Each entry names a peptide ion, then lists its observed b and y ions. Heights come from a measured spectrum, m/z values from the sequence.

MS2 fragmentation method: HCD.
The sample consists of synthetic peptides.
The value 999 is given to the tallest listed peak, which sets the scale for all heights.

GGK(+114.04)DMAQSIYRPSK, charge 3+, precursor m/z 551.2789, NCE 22
115.050	67	b2
147.113	83	y1
325.685	50	y5 2+
331.198	50	y3
337.650	33	b6 2+
357.188	383	b3
382.227	50	y6 2+
401.679	67	b7 2+
425.743	166	y7 2+
445.195	83	b8 2+
472.215	100	b4
487.299	50	y4
489.772	133	y8 2+
525.291	166	y9 2+
590.811	266	y10 2+
603.255	67	b5
648.324	999	y11 2+
650.362	516	y5
661.320	117	b11 2+
674.293	150	b6
753.362	67	b13 2+
763.446	150	y6
769.393	466	y12 2+
797.904	50	y13 2+
802.351	83	b7
850.478	366	y7
889.383	100	b8
978.537	33	y8
1002.467	33	b9

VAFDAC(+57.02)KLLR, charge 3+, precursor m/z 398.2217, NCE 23
171.113	130	b2
175.119	20	y1
288.203	20	y2
345.210	10	y5 2+
380.729	100	y6 2+
401.287	30	y3
438.242	110	y7 2+
511.776	929	y8 2+
529.382	30	y4
547.295	999	y9 2+
689.413	30	y5
760.450	30	y6
875.477	50	y7

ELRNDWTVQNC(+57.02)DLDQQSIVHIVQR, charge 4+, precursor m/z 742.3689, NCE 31
175.119	390	y1
243.134	60	b2
303.178	310	y2
326.698	140	y5 2+
376.232	60	y6 2+
402.246	739	y3
407.696	50	b6 2+
458.220	120	b7 2+
476.290	110	y8 2+
513.278	20	b4
515.330	470	y4
540.320	70	y9 2+
604.349	190	y10 2+
628.305	539	b5
652.389	999	y5
661.862	440	y11 2+
718.404	380	y12 2+
751.457	729	y6
775.918	340	y13 2+
814.384	410	b6
855.933	250	y14 2+
864.541	190	y7
912.955	420	y15 2+
915.432	799	b7
951.573	440	y8
976.984	170	y16 2+
1014.500	539	b8
1026.518	120	y17 2+
1079.632	230	y9
1142.559	160	b9
1207.691	140	y10
1256.602	60	b10
1322.718	150	y11
1550.828	40	y13

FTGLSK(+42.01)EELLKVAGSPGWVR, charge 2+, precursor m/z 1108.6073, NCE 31
175.119	210	y1
274.187	50	y2
306.145	140	b3
614.341	300	y5
701.373	120	y6
758.394	470	y7
829.432	999	y8
855.981	130	y15 2+
899.497	260	y16 2+
928.500	909	y9
934.452	130	b8
984.549	260	y18 2+
1035.073	150	y19 2+
1047.536	120	b9
1056.595	799	y10
1169.679	579	y11
1282.763	250	y12
1411.806	330	y13
1458.820	50	b13
1540.848	350	y14
1710.954	60	y15
1797.986	140	y16

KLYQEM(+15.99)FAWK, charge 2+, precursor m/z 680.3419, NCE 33
147.113	696	y1
242.186	363	b2
333.192	999	y2
404.229	424	y3
405.197	121	b6 2+
405.250	212	b3
533.308	91	b4
551.298	363	y4
662.351	242	b5
698.333	151	y5
809.386	333	b6
827.376	333	y6
955.434	303	y7
956.455	393	b7
1027.492	575	b8
1118.498	969	y8
1213.571	121	b9
1231.582	363	y9

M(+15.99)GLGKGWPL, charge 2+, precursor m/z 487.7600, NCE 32
205.064	120	b2
229.155	999	y2
318.148	120	b3
373.686	20	b7 2+
375.170	20	b4
415.234	20	y3
422.213	30	b8 2+
503.265	20	b5
560.286	40	b6
600.350	30	y5
657.372	130	y6
746.365	150	b7
770.456	20	y7
827.477	30	y8

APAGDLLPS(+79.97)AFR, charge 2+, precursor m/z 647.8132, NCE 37
169.097	999	b2
175.119	909	y1
240.134	320	b3
412.183	200	b5
525.267	130	b6
657.276	120	y5

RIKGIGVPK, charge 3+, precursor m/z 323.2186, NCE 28
147.113	160	y1
228.158	100	b4 2+
244.166	999	y2
257.173	20	y5 2+
270.192	130	b2
284.700	40	b5 2+
313.211	20	b6 2+
343.234	20	y3
362.745	100	b7 2+
398.287	240	b3
400.255	290	y4
411.271	20	b8 2+
455.309	240	b4
513.340	30	y5
568.393	40	b5
570.361	40	y6
625.414	120	b6
724.483	120	b7

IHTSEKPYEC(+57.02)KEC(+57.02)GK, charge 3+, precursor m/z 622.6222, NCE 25
251.150	360	b2
352.198	40	b3
364.165	30	y3
391.170	20	y6 2+
543.267	10	b9 2+
585.750	60	y9 2+
623.282	979	b10 2+
649.797	30	y10 2+
714.318	20	y11 2+
757.834	140	y12 2+
781.333	20	y6
808.358	999	y13 2+
860.377	20	b14 2+
876.888	30	y14 2+
1170.492	60	y9

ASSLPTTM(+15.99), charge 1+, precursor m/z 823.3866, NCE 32
159.076	20	b2
166.053	90	y1
246.108	40	b3
267.101	380	y2
359.193	20	b4
368.149	60	y3
465.201	999	y4
578.285	50	y5